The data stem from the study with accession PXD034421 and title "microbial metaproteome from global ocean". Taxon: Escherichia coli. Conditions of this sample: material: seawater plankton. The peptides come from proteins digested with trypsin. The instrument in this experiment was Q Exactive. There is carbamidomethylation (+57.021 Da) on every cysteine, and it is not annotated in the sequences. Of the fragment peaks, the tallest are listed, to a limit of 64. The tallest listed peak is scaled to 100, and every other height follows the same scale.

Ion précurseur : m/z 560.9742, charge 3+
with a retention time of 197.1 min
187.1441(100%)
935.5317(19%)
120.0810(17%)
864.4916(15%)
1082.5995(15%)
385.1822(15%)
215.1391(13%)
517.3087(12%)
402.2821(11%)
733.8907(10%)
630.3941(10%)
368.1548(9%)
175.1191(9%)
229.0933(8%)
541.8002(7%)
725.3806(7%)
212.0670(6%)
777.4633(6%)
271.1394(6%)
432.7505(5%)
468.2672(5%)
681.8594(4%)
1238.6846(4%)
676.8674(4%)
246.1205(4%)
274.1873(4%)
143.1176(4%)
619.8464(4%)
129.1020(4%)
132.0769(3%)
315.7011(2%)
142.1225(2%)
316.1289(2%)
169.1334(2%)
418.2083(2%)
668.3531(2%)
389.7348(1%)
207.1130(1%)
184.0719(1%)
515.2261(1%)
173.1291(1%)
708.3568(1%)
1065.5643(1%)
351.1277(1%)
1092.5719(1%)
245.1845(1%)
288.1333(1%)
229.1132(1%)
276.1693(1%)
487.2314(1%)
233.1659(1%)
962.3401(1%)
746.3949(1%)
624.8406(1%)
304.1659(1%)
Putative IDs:
1) TLNNK(+27.99)FASFIDKVR: 90%
PTMs: formylation on K5; Calculated monoisotopic mass: 1679.8995 Da; Share of listed intensity explained: 84%; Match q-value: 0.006; Precursor neutral mass: 1679.901 Da; Order not fixed by the main ion series: T1-L2
Annotation: 187.1441 a2 | 935.5317 y8 | 120.0810 immonium F | 864.4916 y7 | 1082.5995 y9 | 385.1822 internal-NNK(+27.99) | 215.1391 b2 | 517.3087 y4 | 402.2821 y3 | 733.8907 y12(2+) | 630.3941 y5 | 175.1191 y1 | 229.0933 internal-NN | 541.8002 y9(2+) | 725.3806 y12-NH3(2+) | 777.4633 y6 | 271.1394 internal-NK(+27.99) | 432.7505 y7(2+) | 468.2672 y8(2+) | 1238.6846 y10 | 676.8674 y11(2+) | 274.1873 y2 | 619.8464 y10(2+) | 315.7011 y5(2+) | 418.2083 internal-NK(+27.99)F | 668.3531 y11-NH3(2+) | 1065.5643 y9-NH3 | 276.1693 internal-K(+27.99)F-CO | 304.1659 internal-K(+27.99)F